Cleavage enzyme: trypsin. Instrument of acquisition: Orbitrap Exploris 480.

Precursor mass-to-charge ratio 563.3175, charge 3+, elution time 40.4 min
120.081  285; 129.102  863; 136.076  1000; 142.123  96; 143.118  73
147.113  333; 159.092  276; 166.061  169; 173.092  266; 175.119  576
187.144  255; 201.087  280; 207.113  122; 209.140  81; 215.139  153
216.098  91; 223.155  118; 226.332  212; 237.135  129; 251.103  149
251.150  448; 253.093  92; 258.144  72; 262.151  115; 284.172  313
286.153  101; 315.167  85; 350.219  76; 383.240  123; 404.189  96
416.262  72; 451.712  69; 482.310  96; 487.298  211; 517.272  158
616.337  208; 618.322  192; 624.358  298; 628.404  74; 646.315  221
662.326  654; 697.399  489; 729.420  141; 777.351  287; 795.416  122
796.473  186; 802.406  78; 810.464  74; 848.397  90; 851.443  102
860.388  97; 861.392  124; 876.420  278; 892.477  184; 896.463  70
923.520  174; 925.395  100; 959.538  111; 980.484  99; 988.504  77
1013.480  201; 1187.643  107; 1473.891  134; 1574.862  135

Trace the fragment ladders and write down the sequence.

Given a precursor m/z of 563.3175 and a charge of 3+, the neutral mass equals 1686.931 Da.

y-ion ladder, read starting at the C-terminus, from H2O plus a proton (19.018):
y1 147.113: +128.095 = K
y2 284.172: +137.059 = H
y3 383.240: +99.068 = V
y4 482.310: +99.070 = V
y6 697.399: +215.089 = a mass that would fit N + T, or Q + S
y7 796.473: +99.074 = V
y8 959.538: +163.065 = Y
y10 1187.643: +228.105 = a mass that would fit D + L/I, or E + V, or M + P, or N + N
y 1574.862: +387.219 = residues not identified by this step
Final y -> MH+: 113.08 = L/I

Start at 1.007 (a proton) and follow the b series from the N-terminus:
b2 215.139: +214.132 = a mass that would fit L/I + T
b 616.337: +401.198 = residues not identified by this step
b 729.420: +113.083 = L/I
b 892.477: +163.057 = Y

Between the cleavages of b 215.139 and y 1574.862, by the precursor mass: 101.06 = T
Between the cleavages of b 215.139 and y 1187.643, by the precursor mass: 286.16 = residues not identified by this step
Between the cleavages of b 616.337 and y 1187.643, by the precursor mass: 115.03 = D

Sequence with mass gaps: LT[286.16 Da]DLYV[215.089 Da]VVHK. L is written for L/I.

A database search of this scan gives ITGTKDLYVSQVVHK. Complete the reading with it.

- GTK: calculated 286.164, observed 286.16
- SQ: calculated 215.091, observed 215.089
Peptide mass: 1686.930 Da (calculated).

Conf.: 99%
Assigned peaks:
129.102,y1-H2O+
136.076,imm Y
147.113,y1+
187.144,a2+
215.139,b2+
284.172,y2+
315.167,VSQ internal
383.240,y3+
482.310,y4+
616.337,b6+
697.399,y6+
729.420,b7+
796.473,y7+
892.477,b8+
959.538,y8+
1187.643,y10+
1574.862,y14+
Another precursor seems to contribute: LHVDPENFR (2+), giving y1+ 175.119, b2+ 251.150, b3+ 350.219, y5+ 662.326, y6+ 777.351, y7+ 876.420, y8+ 1013.480